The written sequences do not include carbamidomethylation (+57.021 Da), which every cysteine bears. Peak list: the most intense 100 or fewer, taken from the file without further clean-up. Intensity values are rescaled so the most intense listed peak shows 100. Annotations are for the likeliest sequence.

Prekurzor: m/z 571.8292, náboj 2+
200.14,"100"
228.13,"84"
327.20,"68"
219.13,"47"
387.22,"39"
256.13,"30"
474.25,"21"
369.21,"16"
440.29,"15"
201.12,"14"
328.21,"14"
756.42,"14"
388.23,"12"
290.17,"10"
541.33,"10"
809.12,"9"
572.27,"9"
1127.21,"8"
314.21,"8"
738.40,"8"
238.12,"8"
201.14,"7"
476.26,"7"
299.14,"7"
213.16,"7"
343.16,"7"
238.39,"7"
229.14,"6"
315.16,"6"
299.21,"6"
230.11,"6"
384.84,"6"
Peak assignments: y2 219.13 | y3 290.17 | y4 387.22 | y5 474.25 | b2 228.13 | b3 327.20 | b4 440.29 | b5 541.33 | b7 756.42 | y2-H2O 201.12 | y4-H2O 369.21 | b7-H2O 738.40 | a2 200.14 | a3 299.21 | internal IV 213.16 | internal TQ 230.11 | internal SPA-H2O 238.12 | internal SPA 256.13 | internal VLT 314.21 | a2 iso1 201.14 | b2 iso1 229.14 | b3 iso1 328.21 | y4 iso1 388.23
Potential peptides:
- NIVLTQSPASL - 99%
Calculated mass: 1141.6343 Da; Mass error: +8.4 ppm; Bonds covered: 8 of 10; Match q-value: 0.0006; Measured neutral mass: 1141.644 Da; Peptide ends: one end was not made by the enzyme

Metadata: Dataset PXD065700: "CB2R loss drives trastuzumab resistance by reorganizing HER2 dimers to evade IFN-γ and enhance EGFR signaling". Origin (species): Homo sapiens. Conditions of this sample: strain: HEK293T; material: cells; genotype: HA-CB2R overexpression. Proteins were proteolysed with trypsin. Acquisition details: instrument Q Exactive, fragmentation HCD.